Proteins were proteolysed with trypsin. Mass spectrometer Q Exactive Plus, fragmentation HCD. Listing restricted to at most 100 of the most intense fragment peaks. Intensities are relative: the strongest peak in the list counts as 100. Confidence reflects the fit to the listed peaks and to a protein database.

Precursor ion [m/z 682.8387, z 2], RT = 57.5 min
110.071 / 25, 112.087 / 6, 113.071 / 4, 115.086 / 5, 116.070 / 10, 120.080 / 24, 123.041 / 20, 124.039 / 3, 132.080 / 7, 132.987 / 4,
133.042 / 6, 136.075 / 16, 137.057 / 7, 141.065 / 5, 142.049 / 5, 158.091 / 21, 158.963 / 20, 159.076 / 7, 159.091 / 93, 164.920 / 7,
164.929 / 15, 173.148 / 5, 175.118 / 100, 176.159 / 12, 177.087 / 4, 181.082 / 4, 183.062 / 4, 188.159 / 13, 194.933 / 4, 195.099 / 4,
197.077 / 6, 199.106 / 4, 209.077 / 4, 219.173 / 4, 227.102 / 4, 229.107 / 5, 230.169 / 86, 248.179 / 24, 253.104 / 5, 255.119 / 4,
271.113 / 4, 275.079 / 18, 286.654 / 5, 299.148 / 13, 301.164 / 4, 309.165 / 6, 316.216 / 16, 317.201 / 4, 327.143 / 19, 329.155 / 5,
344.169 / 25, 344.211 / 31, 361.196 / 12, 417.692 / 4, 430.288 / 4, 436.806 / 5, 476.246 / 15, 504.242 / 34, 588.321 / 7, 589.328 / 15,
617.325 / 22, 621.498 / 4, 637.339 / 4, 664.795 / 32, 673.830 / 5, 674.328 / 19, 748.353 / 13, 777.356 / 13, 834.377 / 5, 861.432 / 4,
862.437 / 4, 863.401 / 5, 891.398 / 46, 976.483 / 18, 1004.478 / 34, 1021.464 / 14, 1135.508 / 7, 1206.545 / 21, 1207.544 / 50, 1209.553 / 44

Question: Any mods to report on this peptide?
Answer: Affirmative: a TMT 6/10/11-plex tag on the N-terminus, carbamidomethylation on C2 and carbamidomethylation on C4.

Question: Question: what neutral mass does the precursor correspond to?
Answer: Neutral mass = 2 × (m/z − 1.00728) = 1363.663 Da.

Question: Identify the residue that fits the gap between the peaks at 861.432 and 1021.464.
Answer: The observed gap, 160.032, agrees with the residue mass of cysteine (C) with carbamidomethylation, 160.031.

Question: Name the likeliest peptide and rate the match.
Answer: [TMT6plex]-NC[Carbamidomethyl]LC[Carbamidomethyl]GGLWR
How sure: 99%

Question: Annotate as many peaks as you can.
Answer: R-NH3 immonium at 112.087, C(cam) immonium at 133.042, y1-NH3 at 158.091, W immonium at 159.091, y1 at 175.118, intact tag at 230.169, int. C[Carbamidomethyl]GG at 275.079, a1 at 316.216, y2-NH3 at 344.169, b1 at 344.211, y2 at 361.196, a2 at 476.246, b2 at 504.242, y5 at 588.321, a3 at 589.328, b3 at 617.325, prec-H2O(2+) at 673.830, prec-NH3(2+) at 674.328, y6 at 748.353, b4 at 777.356, b5 at 834.377, y7 at 861.432, y7 M+1 at 862.437, a6 at 863.401, b6 at 891.398, a7 at 976.483, b7 at 1004.478, y8 at 1021.464

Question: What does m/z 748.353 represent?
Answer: m/z 748.353: y6, the last 6 residues (CGGLWR), charge 1+.

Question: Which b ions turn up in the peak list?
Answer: b1, b2, b3, b4, b5, b6 and b7.

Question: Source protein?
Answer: Mediator of RNA polymerase II transcription subunit 16 (Med16, Q6PGF3), residues 813 to 821.